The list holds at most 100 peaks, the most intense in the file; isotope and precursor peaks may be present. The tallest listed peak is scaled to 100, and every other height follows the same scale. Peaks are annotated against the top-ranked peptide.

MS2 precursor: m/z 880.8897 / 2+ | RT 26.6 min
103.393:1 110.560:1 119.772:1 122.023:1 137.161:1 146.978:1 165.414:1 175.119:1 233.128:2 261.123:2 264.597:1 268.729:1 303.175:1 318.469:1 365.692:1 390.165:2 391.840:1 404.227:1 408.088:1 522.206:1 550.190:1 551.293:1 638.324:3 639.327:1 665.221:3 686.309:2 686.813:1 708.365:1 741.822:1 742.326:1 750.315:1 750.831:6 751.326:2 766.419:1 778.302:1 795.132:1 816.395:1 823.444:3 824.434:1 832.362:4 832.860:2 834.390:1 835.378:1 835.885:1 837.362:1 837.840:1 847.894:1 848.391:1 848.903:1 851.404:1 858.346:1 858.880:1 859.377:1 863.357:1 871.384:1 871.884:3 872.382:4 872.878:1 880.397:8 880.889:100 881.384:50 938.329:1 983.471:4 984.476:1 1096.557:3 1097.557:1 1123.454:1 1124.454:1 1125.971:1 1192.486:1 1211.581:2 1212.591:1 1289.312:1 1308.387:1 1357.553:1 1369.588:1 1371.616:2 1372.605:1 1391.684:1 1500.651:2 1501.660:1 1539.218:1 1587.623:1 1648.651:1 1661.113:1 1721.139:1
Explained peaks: y1 at 175.12 | y2 at 303.18 | y3 at 404.23 | y4 at 551.29 | y5 at 638.32 | y6 at 766.42 | y7 at 823.44 | y8 at 983.47 | y9 at 1096.56 | y10 at 1211.58 | y11 at 1371.62 | y11^2+ at 686.31 | y12 at 1500.65 | y12^2+ at 750.83 | y13^2+ at 832.36 | b2 at 261.12 | b3 at 390.17 | b4 at 550.19 | b5 at 665.22 | b6 at 778.30 | b7 at 938.33 | b9 at 1123.45 | b11 at 1357.55 | y12-H2O^2+ at 741.82 | b10-H2O at 1192.49 | a2 at 233.13 | a6 at 750.32 | precursor-H2O^2+ at 871.88 | precursor^2+ at 880.89 | y5 13C at 639.33 | y11^2+ 13C at 686.81 | y12-H2O^2+ 13C at 742.33 | y13^2+ 13C at 832.86 | precursor-H2O^2+ 13C at 872.38 | precursor-H2O^2+ 13C2 at 872.88 | precursor^2+ 13C at 881.38 | y8 13C at 984.48 | y9 13C at 1097.56 | b9 13C at 1124.45 | y10 13C at 1212.59 | y12 13C at 1501.66
Potential peptides:
* PYEC(+57.02)DLC(+57.02)GKSFTQR (prob. 0.99)
Mods: carbamidomethylation on C4 and carbamidomethylation on C7
Molecular formula: C74H113N21O25S2
Calculated mass: 1759.7658 Da
Mass error: -0.5 ppm
Stretches of unproven order: none

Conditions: Conditions of this sample: run type: standard. Fragmented by HCD. Sample: chemically synthesised peptides.